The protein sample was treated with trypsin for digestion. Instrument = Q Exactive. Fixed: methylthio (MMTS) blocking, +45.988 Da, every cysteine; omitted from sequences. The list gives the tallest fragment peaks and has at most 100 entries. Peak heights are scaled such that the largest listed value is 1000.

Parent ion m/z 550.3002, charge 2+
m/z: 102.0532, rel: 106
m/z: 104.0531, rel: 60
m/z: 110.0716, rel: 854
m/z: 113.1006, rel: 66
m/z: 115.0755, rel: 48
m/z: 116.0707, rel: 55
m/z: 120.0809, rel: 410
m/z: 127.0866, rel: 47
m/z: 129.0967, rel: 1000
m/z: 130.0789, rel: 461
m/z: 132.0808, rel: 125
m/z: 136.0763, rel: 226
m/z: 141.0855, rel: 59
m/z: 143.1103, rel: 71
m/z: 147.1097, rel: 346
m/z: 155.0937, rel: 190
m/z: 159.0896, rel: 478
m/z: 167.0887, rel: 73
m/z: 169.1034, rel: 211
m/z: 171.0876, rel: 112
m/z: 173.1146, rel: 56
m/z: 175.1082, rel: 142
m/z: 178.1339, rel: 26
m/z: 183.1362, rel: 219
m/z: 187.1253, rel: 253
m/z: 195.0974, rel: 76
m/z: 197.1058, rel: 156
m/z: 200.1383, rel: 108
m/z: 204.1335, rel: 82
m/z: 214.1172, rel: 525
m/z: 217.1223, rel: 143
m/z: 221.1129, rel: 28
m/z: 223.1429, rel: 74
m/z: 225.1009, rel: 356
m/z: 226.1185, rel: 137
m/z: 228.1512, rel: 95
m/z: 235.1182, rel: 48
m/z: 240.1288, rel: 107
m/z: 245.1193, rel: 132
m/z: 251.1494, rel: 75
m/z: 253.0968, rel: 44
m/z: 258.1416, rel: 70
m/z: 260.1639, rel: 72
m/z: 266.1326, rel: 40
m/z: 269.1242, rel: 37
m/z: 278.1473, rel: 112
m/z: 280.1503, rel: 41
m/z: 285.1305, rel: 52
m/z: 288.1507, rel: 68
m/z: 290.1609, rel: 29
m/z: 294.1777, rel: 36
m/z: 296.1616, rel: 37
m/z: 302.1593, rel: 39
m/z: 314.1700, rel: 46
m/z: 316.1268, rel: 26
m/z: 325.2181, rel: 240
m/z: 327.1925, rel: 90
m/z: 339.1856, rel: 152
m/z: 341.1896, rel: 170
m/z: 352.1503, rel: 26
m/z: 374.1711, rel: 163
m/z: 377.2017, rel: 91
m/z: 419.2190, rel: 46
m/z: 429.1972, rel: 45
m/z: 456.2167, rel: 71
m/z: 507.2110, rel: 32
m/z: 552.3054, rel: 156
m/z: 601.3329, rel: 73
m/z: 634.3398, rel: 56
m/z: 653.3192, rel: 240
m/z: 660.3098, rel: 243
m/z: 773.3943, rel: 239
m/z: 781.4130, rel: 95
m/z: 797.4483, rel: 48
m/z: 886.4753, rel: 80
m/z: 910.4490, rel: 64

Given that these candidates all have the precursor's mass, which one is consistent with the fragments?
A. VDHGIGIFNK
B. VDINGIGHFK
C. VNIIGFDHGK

The answer is C, VNIIGFDHGK. Tally of matched b and y ions: 0 for A, 1 for B and 7 for C.

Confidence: 99%
Annotation: imm. H = 110.0716 | imm. F = 120.0809 | y2+ = 204.1335 | b2+ = 214.1172 | y3+ = 341.1896 | y4+ = 456.2167 | y6+ = 660.3098 | y7+ = 773.3943 | y8+ = 886.4753